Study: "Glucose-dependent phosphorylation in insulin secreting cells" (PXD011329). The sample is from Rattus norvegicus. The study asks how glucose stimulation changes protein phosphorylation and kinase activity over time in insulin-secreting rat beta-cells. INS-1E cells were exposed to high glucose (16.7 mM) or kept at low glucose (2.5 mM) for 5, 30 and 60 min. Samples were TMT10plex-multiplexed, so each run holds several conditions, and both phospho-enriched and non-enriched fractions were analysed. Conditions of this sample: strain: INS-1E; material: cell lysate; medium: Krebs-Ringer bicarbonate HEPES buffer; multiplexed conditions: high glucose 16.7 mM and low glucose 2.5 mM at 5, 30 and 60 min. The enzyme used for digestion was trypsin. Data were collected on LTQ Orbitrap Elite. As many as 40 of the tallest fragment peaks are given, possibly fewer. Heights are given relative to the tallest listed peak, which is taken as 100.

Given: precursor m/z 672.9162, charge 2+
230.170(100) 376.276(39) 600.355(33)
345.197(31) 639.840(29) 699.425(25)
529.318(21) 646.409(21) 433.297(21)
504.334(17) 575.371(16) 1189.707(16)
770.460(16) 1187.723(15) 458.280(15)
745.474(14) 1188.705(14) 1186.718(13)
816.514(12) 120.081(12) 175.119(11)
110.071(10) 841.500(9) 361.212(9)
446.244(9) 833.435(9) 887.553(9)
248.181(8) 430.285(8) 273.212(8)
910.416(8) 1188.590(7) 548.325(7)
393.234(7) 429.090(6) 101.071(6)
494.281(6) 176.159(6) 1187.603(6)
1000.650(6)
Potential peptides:
1. [+229.1629]-DLAAVAAQK[+229.1629] (high, 99%)
Elemental formula: C54[13C]8H107N13[15N]2O17 | Mass error: +0.0 ppm | Matched intensity: 62% | Source protein: G protein-regulated inducer of neurite outgrowth 1 (Gprin1, A0A8I6AJM0) | Location: 666-674 | Taxon: Rattus norvegicus | Measured neutral mass: 1343.818 Da | Residues whose order the peaks leave open: none
Annotation: 101.071 (Q immonium), 230.170 (whole tag), 345.197 (b1), 376.276 (y1), 430.285 (a2), 458.280 (b2), 504.334 (y2), 529.318 (b3), 575.371 (y3), 600.355 (b4), 646.409 (y4), 699.425 (b5), 745.474 (y5), 770.460 (b6), 816.514 (y6), 841.500 (b7), 887.553 (y7)